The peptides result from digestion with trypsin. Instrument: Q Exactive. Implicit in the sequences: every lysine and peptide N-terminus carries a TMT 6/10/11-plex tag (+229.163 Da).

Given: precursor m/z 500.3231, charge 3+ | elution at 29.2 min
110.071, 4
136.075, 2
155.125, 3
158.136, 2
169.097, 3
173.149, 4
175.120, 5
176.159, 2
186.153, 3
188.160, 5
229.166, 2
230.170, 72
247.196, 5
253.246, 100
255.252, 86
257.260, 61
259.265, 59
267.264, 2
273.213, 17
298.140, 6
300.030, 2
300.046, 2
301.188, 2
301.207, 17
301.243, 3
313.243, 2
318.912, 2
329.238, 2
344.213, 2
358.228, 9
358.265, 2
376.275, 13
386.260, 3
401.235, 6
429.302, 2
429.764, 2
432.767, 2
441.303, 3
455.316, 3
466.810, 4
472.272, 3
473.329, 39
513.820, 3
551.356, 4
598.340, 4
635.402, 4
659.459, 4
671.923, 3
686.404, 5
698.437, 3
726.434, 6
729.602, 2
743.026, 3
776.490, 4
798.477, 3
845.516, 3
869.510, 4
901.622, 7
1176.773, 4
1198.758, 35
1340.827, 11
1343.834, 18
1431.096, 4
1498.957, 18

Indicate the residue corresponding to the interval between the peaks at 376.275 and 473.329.
The interval measures 97.054 and matches proline (P), residue mass 97.053.

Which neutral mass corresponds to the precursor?
The calculation (m/z − 1.00728) × 3 returns 1497.947 Da.

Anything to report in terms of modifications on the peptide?
Modifications to report: none.

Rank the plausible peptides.
1. APAEAKPK | 98%

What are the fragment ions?
376.28 [y1] | 473.33 [y2] | 901.62 [y4] | 551.36 [y6²⁺] | 1198.76 [y7] | 301.21 [b1] | 598.34 [b4] | 513.82 [b6²⁺] | 358.27 [y1-H2O] | 455.32 [y2-H2O] | 273.21 [a1] | 441.30 [a3] | 1498.96 [p] | 230.17 [cleaved tag]